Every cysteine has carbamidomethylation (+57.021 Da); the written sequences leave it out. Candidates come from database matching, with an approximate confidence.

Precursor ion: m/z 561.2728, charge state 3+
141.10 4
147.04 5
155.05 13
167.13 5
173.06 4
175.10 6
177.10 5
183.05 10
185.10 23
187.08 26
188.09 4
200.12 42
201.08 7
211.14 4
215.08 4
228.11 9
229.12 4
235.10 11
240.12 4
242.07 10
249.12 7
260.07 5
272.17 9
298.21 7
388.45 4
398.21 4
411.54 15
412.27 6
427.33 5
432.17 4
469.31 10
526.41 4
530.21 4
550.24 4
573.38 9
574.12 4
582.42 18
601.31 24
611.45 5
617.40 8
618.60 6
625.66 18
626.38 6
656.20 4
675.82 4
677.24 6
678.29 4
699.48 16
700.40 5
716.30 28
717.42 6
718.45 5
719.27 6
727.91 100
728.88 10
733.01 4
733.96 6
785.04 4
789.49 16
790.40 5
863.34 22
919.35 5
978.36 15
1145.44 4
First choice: NLGFSPEDR(+10.01)EENVR(+10.01), confident
PTMs: a heavy SILAC label on R9 and a heavy SILAC label on R14
Formula: C57[13C]12H108N14[15N]8O26
Theoretical neutral mass: 1680.7970 Da
Share of listed intensity explained: 40%
Protein match: Bifunctional 3'-phosphoadenosine 5'-phosphosulfate synthase 1 (PAPSS1, O43252)
Species: Homo sapiens
Precursor neutral mass: 1680.797 Da
Marked peaks:
ion	m/z
y1-H2O	167.13
y1	185.10
a2	200.12
b2-NH3	211.14
b2	228.11
y3	398.21
b4	432.17
y7 2+	469.31
y9-H2O 2+	573.38
y9 2+	582.42
y10 2+	625.66
y5	656.20
y11 2+	699.48
y12 2+	727.91

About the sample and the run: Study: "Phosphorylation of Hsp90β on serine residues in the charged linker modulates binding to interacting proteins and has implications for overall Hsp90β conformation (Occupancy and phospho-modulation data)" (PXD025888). The material is from Homo sapiens. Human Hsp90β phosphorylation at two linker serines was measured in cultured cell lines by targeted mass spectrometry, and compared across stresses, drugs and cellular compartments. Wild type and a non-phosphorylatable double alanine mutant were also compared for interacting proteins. The mass spectrometer used for acquisition was Orbitrap Fusion. MS2 resolution: low (0.5 m/z tolerance).